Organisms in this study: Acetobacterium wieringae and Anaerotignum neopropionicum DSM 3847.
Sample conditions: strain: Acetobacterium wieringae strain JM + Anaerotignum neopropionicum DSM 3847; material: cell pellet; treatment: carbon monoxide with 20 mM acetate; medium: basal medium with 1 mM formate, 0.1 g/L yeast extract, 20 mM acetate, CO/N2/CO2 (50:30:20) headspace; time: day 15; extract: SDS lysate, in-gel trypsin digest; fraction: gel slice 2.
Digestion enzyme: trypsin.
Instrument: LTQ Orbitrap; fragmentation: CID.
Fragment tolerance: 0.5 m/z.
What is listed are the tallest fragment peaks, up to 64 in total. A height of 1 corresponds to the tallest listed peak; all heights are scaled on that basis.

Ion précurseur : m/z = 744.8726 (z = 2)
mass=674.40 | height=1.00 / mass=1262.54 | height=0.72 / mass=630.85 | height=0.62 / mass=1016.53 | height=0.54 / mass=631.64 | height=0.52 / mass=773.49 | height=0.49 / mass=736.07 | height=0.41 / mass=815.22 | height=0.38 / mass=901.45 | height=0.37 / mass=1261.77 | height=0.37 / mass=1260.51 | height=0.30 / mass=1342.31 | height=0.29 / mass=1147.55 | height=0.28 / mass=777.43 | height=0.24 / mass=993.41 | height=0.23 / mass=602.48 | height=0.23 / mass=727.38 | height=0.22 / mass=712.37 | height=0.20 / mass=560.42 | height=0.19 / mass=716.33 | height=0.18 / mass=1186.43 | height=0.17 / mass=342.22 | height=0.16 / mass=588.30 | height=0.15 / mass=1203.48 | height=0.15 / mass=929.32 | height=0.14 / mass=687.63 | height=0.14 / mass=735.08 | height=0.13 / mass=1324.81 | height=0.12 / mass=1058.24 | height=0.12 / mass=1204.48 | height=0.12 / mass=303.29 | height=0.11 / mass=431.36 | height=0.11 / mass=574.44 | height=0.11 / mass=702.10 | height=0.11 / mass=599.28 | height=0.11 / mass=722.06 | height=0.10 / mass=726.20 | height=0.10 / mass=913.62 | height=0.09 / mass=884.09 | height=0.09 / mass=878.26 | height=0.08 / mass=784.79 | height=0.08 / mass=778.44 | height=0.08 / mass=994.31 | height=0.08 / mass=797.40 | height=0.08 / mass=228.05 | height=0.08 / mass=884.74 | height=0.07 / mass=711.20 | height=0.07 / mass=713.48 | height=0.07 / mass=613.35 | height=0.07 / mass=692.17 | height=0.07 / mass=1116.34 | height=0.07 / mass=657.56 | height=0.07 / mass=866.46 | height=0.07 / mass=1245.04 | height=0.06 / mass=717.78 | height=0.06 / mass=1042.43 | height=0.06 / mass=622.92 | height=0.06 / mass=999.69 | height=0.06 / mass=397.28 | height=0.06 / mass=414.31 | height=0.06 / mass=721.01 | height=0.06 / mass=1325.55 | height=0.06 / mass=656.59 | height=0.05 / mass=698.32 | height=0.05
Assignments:
- 303.29: y3+ +GVK
- 431.36: y4+ +Q
- 674.40: y6+ +NE
- 773.49: y7+ +V
- 901.45: y8+ +Q
- 1016.53: y9+ +D
- 1147.55: y10+ +M
- 574.44: y10++
- 1262.54: y11+ +D
- 342.22: b3+ +LID
- 588.30: b5+ +MD
- 716.33: b6+ +Q
- 929.32: b8+ +VN
- 1186.43: b10+ +EQ
- 414.31: y4-NH3+
- 622.92: y11-H2O++
- 698.32: b6-H2O+
- 797.40: b7-H2O+
- 1325.55: b12-NH3+
- 560.42: y5+ or a5+
- 736.07: precursor-H2O++
Match: LIDMDQVNEQGVK
Probability: 99%
Lower-ranked matches: n/a
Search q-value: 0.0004
Source protein: ATP-dependent protease ATPase subunit ClpY (clpY, A0A1F2PDL3)
Residues: 258-270
Species: Acetobacterium wieringae
Neutral mass: 1487.731 Da